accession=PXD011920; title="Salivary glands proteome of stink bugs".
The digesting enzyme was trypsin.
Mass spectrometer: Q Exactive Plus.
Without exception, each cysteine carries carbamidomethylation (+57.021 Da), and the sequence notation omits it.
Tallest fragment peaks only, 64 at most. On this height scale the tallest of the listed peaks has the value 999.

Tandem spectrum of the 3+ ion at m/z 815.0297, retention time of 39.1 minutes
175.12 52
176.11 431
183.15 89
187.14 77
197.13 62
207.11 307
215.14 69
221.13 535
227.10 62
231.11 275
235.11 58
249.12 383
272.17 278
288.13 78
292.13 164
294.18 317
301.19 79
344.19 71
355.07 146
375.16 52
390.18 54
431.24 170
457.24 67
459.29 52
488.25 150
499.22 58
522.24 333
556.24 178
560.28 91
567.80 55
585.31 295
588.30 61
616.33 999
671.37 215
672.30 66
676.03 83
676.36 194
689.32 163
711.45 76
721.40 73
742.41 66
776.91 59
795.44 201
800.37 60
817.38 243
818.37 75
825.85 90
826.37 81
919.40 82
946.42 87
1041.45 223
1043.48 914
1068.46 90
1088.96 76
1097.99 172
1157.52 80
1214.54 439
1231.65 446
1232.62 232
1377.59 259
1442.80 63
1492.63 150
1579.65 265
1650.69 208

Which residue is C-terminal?
Lysine, i.e. K.

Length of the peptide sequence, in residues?
Peptide length = 21 residues.

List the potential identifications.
{"FTIGSTWASDYGNPEQEEHFK": "99%"}

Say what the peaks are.
ion	m/z
y8	1043.48
a2	221.13
y10	1214.54
b2	249.12
y8²⁺	522.24
y2	294.18
b2-H2O	231.11
y13	1579.65
y11	1377.59
y6	817.38
y18²⁺	1041.45
y14	1650.69
y19²⁺	1097.99
y3	431.24
y5	689.32
y12	1492.63
b5-H2O	488.25
y4	560.28
y14²⁺	825.85
y7	946.42
y9	1157.52
internal TW	288.13
internal TI-CO	187.14
y19-H2O²⁺	1088.96
b3-H2O	344.19
internal TI	215.14
y5-NH3	672.30
internal PE	227.10
internal TI-H2O	197.13
y6-NH3	800.37
internal STW	375.16

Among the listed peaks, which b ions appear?
b2.

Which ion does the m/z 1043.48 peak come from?
m/z 1043.48: y8, the last 8 residues (PEQEEHFK), charge 1+.

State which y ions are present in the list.
y2, y3, y4, y5, y6, y7, y8, y9, y10, y11, y12, y13, y14, y18 and y19.

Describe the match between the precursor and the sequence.
Using the theoretical m/z of 815.0327, one obtains an error of -3.7 ppm.